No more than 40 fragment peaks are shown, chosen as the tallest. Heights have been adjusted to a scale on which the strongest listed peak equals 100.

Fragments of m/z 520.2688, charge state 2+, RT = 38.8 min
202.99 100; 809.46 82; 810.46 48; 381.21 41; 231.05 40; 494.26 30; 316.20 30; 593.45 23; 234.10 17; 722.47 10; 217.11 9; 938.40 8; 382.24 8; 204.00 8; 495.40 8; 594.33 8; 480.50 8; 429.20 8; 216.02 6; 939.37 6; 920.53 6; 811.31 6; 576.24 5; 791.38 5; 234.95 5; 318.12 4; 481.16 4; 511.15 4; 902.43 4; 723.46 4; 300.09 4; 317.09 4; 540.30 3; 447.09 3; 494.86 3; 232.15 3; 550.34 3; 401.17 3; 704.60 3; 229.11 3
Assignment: TESEVIFSK, 99%
Chemical formula: C46H74N10O17
Theoretical neutral mass: 1038.5233 Da
Mass error: -0.3 ppm
Bond coverage: 7 of 8
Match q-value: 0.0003
Measured neutral mass: 1038.523 Da
Order not shown by the fragments: S8-K9
Fragment ions:
202.99 100 <a2>; 809.46 82 <y7>; 810.46 48 <y7 iso1>; 381.21 41 <y3>; 231.05 40 <b2>; 494.26 30 <y4>; 316.20 30 <unassigned>; 593.45 23 <y5>; 234.10 17 <y2>; 722.47 10 <y6>; 217.11 9 <y2-NH3>; 938.40 8 <y8>; 382.24 8 <y3 iso1>; 204.00 8 <unassigned>; 495.40 8 <unassigned>; 594.33 8 <y5 iso1>; 480.50 8 <unassigned>; 429.20 8 <b4-H2O>; 216.02 6 <unassigned>; 939.37 6 <y8 iso1>; 920.53 6 <y8-H2O>; 811.31 6 <unassigned>; 576.24 5 <y5-NH3>; 791.38 5 <y7-H2O>; 234.95 5 <unassigned>; 318.12 4 <b3>; 481.16 4 <unassigned>; 511.15 4 <unassigned>; 902.43 4 <unassigned>; 723.46 4 <y6 iso1>; 300.09 4 <b3-H2O>; 317.09 4 <unassigned>; 540.30 3 <unassigned>; 447.09 3 <b4>; 494.86 3 <unassigned>; 232.15 3 <unassigned>; 550.34 3 <unassigned>; 401.17 3 <unassigned>; 704.60 3 <unassigned>; 229.11 3 <unassigned>

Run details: The sample was obtained from Arabidopsis thaliana. Experimental condition: genotype: DCS5 overexpression (YFP tag); treatment: immunoprecipitation bait DCS5 (YFP tag). Enzyme: trypsin. The mass spectrometer used was Orbitrap Fusion, with HCD as the fragmentation method. Fragment tolerance: 0.5 m/z.